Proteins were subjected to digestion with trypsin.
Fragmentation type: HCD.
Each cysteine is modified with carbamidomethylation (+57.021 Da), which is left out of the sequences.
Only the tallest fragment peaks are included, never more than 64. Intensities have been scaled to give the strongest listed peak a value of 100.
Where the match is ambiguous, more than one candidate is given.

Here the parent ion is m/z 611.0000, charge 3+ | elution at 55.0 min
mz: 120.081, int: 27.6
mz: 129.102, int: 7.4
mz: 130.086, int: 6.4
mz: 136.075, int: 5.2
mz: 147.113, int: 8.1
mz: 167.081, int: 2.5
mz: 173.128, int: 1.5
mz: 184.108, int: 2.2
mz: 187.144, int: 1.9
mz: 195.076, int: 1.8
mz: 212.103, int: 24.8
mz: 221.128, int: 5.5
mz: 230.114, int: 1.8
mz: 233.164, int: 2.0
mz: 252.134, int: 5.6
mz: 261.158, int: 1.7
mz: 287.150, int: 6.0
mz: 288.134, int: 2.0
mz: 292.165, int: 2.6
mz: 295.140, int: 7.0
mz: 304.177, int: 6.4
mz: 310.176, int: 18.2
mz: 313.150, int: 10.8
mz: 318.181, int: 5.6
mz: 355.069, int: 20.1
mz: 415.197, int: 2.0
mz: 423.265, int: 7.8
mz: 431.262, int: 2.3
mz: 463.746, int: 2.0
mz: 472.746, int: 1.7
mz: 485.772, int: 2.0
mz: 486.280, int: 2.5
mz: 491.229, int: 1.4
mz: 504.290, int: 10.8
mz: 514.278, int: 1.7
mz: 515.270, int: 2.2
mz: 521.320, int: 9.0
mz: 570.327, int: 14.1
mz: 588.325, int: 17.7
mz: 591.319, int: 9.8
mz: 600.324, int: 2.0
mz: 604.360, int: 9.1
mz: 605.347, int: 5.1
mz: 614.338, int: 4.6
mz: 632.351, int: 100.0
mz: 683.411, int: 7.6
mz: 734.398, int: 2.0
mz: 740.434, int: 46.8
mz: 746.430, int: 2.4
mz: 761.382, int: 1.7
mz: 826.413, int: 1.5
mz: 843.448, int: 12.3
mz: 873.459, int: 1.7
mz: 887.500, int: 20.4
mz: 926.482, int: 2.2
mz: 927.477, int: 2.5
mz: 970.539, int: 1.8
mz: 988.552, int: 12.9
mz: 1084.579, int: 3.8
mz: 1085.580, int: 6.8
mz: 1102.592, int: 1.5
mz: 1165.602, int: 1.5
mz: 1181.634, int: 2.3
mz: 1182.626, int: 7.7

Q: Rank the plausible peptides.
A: FRVTQPNTFGLFLYK 0.99

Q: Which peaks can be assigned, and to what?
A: y1+ at 147.113, y2+ at 310.176, y4+ at 570.327, y5+ at 683.411, y6+ at 740.434, y7+ at 887.500, y8+ at 988.552, y9+ at 1102.592, y10++ at 600.324, b2+ at 304.177, b4+ at 504.290, b5+ at 632.351, b7+ at 843.448, b8++ at 472.746, y1-H2O+ at 129.102, y1-NH3+ at 130.086, y2-H2O+ at 292.165, y8-H2O+ at 970.539, y8-H2O++ at 485.772, y9-H2O+ at 1084.579, y10-H2O+ at 1181.634, y10-NH3+ at 1182.626, y10-H2O++ at 591.319, b2-NH3+ at 287.150, b4-H2O+ at 486.280, b5-H2O+ at 614.338, b7-NH3+ at 826.413, b8-H2O+ at 926.482, b8-H2O++ at 463.746, a5+ at 604.360, int PN-CO at 184.108, int PN at 212.103, int TQ at 230.114, int LF-CO at 233.164, int LF at 261.158, int PNT-H2O at 295.140, int PNT at 313.150, int FGL at 318.181, int GLFL at 431.262, Imm-F at 120.081, Imm-Y at 136.075, b8-H2O+ iso1 at 927.477

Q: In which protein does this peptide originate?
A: Ras and Rab interactor 1 (RIN1, Q13671), residues 663 to 677.

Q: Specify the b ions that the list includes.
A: b2, b4, b5, b7 and b8.

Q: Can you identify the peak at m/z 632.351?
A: m/z 632.351 = b5+; the first 5 residues (FRVTQ), charge 1+.